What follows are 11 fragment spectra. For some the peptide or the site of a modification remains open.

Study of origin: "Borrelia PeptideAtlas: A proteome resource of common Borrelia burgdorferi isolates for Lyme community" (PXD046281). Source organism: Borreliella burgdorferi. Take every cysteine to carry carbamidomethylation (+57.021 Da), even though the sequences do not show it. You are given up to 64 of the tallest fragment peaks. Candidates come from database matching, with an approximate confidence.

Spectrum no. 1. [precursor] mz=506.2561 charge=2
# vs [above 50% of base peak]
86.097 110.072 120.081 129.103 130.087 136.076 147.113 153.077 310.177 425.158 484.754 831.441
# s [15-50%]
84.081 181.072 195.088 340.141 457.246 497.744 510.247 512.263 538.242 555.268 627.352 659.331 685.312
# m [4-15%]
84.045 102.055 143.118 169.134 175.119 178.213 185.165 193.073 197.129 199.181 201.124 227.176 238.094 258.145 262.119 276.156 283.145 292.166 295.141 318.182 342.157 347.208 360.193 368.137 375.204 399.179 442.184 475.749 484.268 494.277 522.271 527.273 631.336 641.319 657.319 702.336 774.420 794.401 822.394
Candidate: (+42.01)-HGFGLFYK with an M+1 precursor (confidence 90%)
Explained intensity: 54%
Marked peaks: 147.11: y1, 310.18: y2, 457.25: y3, 627.35: y5, 774.42: y6, 831.44: y7, 129.10: y1-H2O, 130.09: y1-NH3, 292.17: y2-H2O, 262.12: internal-GFG, 318.18: internal-FGL, 375.20: internal-GFGL, 84.08: imm(K-NH3), 86.10: imm(L/I), 110.07: imm(H), 120.08: imm(F), 136.08: imm(Y)

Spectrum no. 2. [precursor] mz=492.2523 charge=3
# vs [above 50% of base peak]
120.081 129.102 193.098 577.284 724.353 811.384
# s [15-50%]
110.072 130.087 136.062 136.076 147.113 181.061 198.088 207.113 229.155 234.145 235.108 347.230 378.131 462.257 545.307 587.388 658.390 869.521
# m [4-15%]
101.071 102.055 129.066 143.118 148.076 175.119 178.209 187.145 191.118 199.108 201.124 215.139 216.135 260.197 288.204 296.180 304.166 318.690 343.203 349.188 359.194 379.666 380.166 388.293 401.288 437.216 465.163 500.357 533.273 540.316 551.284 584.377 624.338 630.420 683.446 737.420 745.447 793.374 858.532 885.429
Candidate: unidentified

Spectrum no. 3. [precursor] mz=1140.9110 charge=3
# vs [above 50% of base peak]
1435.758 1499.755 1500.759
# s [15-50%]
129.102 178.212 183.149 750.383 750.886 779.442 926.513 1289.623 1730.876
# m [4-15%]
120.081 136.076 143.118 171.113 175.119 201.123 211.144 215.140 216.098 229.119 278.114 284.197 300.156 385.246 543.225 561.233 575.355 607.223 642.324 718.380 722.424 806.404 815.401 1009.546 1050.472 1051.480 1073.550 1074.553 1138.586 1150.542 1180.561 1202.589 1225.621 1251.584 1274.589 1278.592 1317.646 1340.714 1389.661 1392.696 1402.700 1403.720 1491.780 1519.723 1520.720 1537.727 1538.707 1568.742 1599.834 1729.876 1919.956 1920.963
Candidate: no reliable match

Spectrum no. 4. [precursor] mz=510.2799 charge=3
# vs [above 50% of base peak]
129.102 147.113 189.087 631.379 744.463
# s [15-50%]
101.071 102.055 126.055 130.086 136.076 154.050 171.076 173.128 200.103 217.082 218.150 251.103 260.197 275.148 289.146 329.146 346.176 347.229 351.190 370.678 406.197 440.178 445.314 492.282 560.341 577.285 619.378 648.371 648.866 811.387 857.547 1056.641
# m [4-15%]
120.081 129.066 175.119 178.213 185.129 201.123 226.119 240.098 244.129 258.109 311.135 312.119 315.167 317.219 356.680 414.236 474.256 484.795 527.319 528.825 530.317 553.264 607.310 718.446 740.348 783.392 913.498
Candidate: no reliable match

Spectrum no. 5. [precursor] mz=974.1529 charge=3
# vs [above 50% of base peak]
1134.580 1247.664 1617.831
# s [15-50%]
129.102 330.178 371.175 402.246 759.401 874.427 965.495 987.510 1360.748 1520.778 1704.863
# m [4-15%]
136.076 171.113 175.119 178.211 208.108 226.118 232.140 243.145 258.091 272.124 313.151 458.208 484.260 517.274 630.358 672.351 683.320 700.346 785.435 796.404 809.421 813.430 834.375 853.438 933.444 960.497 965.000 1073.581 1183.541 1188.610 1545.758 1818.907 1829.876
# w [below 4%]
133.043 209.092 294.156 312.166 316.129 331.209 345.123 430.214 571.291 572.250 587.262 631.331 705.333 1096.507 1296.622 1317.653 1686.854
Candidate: unknown

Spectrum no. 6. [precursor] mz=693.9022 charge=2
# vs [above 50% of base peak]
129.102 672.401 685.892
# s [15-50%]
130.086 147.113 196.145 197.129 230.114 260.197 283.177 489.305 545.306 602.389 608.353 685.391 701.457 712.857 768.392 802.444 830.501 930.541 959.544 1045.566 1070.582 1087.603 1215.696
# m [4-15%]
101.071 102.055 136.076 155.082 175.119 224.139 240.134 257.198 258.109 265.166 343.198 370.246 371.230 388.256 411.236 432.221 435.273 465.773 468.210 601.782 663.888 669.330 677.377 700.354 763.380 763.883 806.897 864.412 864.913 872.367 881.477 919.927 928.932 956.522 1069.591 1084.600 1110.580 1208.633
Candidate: no reliable match

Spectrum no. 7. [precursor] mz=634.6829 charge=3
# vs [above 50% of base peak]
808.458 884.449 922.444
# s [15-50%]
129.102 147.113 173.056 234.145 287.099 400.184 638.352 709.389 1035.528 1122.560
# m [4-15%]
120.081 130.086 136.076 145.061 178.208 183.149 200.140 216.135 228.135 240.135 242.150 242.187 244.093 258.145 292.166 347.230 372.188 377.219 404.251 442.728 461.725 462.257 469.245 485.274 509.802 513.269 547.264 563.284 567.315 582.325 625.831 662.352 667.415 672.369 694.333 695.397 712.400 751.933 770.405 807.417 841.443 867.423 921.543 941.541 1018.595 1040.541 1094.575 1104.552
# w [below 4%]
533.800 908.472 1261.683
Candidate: (+42.01)-EN(+0.98)ILKENPIVAAYKEK (confidence 90%)
Explained intensity: 40%
Marked peaks: 147.11: y1, 404.25: y3, 567.32: y4, 638.35: y5, 709.39: y6, 808.46: y7, 921.54: y8, 1018.60: y9, 509.80: y9(2+), 1261.68: y11, 695.40: y12(2+), 751.93: y13(2+), 1094.58: b9, 129.10: y1-H2O, 130.09: y1-NH3, 258.15: y2-H2O, 242.15: internal-VAA, 242.19: internal-LK, 244.09: internal-EN, 292.17: internal-YK, 372.19: internal-KEN, 469.25: internal-KENP, 485.27: internal-LKEN, 136.08: imm(Y)

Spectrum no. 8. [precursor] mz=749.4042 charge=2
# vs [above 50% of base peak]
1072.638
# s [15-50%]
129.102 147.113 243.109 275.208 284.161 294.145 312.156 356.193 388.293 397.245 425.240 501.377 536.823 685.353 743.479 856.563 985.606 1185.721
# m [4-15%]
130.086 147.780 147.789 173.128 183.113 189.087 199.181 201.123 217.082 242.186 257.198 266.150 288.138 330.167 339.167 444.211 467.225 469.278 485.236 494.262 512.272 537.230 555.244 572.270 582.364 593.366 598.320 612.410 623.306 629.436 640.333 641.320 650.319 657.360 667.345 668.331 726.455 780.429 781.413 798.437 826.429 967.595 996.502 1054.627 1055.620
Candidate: (+42.01)-LSSLT(+79.97)TNSAIIKK (confidence 35%); (+42.01)-LSSLTT(+79.97)NSAIIKK (confidence 35%); (+42.01)-LSSLTTNS(+79.97)AIIKK (confidence 10%); (+42.01)-LSS(+79.97)LTTNSAIIKK (confidence 5%)
Marked peaks, taking the likeliest candidate: 147.11: y1, 275.21: y2, 388.29: y3, 501.38: y4, 330.17: b3, 129.10: y1-H2O, 130.09: y1-NH3, 257.20: y2-H2O, 312.16: b3-H2O, 425.24: b4-H2O, 667.35: b12-H2O(2+)

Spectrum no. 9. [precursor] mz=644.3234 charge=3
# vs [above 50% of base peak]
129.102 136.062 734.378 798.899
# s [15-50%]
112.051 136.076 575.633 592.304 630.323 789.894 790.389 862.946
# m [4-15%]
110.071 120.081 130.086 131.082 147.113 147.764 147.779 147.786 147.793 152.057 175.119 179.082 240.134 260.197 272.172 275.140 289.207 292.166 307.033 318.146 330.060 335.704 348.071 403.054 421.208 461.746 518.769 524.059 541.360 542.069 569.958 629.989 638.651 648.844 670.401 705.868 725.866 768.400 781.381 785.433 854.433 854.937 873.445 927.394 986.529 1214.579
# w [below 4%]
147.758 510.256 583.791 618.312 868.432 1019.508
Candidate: (+42.01)-YKEGNIFNHDELRPR with an M+1 precursor (confidence 99%)
Explained intensity: 49%
Marked peaks: 175.12: y1, 272.17: y2, 541.36: y4, 670.40: y5, 335.70: y5(2+), 785.43: y6, 461.75: y7(2+), 518.77: y8(2+), 592.30: y9(2+), 648.84: y10(2+), 705.87: y11(2+), 734.38: y12(2+), 798.90: y13(2+), 862.95: y14(2+), 575.63: y14(3+), 768.40: y6-NH3, 1019.51: y8-NH3, 510.26: y8-NH3(2+), 583.79: y9-NH3(2+), 725.87: y12-NH3(2+), 789.89: y13-H2O(2+), 790.39: y13-NH3(2+), 854.43: y14-NH3(2+), 110.07: imm(H), 120.08: imm(F), 136.08: imm(Y), 854.94: y14-NH3(2+)+i

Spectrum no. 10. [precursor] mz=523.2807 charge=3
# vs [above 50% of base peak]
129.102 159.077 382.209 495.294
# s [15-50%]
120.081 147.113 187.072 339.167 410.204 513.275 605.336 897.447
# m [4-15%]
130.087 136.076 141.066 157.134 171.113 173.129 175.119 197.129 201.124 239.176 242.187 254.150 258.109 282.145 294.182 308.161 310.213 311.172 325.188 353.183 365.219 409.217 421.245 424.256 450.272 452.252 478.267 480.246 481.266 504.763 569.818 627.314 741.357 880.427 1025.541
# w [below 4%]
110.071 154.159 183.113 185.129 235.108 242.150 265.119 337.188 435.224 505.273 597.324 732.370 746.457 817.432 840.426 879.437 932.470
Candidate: no reliable match

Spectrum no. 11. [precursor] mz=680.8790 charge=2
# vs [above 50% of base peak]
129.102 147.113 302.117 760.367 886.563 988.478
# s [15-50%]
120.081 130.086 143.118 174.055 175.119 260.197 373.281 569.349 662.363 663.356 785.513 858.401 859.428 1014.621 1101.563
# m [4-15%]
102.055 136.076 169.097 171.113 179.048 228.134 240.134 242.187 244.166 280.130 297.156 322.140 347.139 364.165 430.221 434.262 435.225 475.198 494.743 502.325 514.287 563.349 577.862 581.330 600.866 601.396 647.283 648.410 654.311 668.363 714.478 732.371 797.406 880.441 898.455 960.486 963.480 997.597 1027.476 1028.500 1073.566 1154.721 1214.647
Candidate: (+42.01)-MKN(+0.98)NTKIN(+0.98)ILK (confidence 65%); (+42.01)-MKNN(+0.98)TKIN(+0.98)ILK (confidence 30%)
Marked peaks, taking the likeliest candidate: 147.11: y1, 260.20: y2, 373.28: y3, 601.40: y5, 760.37: b6, 988.48: b8, 494.74: b8(2+), 1101.56: b9, 1214.65: b10, 129.10: y1-H2O, 130.09: y1-NH3, 242.19: y2-H2O, 732.37: a6, 960.49: a8, 1073.57: a9